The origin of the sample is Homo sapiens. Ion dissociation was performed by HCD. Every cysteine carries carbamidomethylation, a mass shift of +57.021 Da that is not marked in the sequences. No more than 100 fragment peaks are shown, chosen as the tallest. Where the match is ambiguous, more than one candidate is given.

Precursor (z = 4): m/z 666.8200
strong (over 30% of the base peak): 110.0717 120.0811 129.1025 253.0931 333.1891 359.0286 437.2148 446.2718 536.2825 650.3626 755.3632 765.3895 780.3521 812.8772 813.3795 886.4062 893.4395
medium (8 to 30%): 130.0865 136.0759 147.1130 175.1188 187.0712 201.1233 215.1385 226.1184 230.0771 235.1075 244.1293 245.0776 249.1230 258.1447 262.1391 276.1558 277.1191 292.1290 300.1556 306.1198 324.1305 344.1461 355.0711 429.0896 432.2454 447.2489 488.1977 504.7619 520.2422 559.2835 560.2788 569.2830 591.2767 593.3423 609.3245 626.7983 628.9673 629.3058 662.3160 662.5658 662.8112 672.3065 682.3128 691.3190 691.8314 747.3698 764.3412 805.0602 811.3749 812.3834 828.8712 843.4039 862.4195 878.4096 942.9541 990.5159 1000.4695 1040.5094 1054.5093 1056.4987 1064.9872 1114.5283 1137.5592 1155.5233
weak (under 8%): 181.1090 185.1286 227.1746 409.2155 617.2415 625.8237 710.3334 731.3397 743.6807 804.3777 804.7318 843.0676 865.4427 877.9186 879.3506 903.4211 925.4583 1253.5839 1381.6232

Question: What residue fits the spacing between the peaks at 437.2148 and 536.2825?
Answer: The gap comes to 99.0677. The residue that fits is valine (V), residue mass 99.0684.

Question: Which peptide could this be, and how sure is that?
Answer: HDALVEDIFDKEDEDKDGFISAR (prob. 0.99)

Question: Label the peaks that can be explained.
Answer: 780.3521 b7 | 765.3895 y7 | 650.3626 y6 | 110.0717 imm H | 886.4062 y15^2+ | 120.0811 imm F | 437.2148 b4 | 253.0931 b2 | 536.2825 b5 | 333.1891 y3 | 813.3795 y14^2+ iso1 | 446.2718 y4 | 893.4395 b8 | 755.3632 y13^2+ | 812.8772 y14^2+ | 629.3058 y16^3+ iso1 | 324.1305 b3 | 175.1188 y1 | 691.3190 y12^2+ | 662.5658 p-NH3^4+ | 593.3423 y5 | 662.8112 p-NH3^4+ iso1 | 520.2422 int. FDKE | 591.2767 y15^3+ | 1000.4695 y17^2+ | 628.9673 y16^3+ | 245.0776 int. ED | 672.3065 b17^3+ | 1064.9872 y18^2+ | 504.7619 y9^2+ | 201.1233 int. IS | 1155.5233 b10 | 1137.5592 y10 | 1114.5283 y19^2+ | 662.3160 p-H2O^4+ | 244.1293 int. DK | 300.1556 int. DAL | 626.7983 y11^2+ | 843.4039 y22^3+ iso1 | 942.9541 y16^2+ | 569.2830 y10^2+ | 306.1198 b3-H2O | 805.0602 y21^3+ iso1 | 187.0712 int. DA | 764.3412 b13^2+ | 258.1447 int. KE | 488.1977 int. DKED | 1040.5094 b9 | 447.2489 y8^2+ | 560.2788 y10-H2O^2+ | 990.5159 y9-H2O | 344.1461 int. VED | 828.8712 b14^2+ | 747.3698 y7-H2O | 682.3128 y12-H2O^2+ | 865.4427 a8 | 185.1286 int. AL | 843.0676 y22^3+ | 710.3334 y18^3+ | 804.7318 y21^3+ | 1381.6232 y12

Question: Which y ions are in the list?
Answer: y1, y3, y4, y5, y6, y7, y8, y9, y10, y11, y12, y13, y14, y15, y16, y17, y18, y19, y21 and y22.

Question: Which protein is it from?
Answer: Peptidyl-prolyl cis-trans isomerase FKBP14 (FKBP14, Q9NWM8), residues 180 to 202.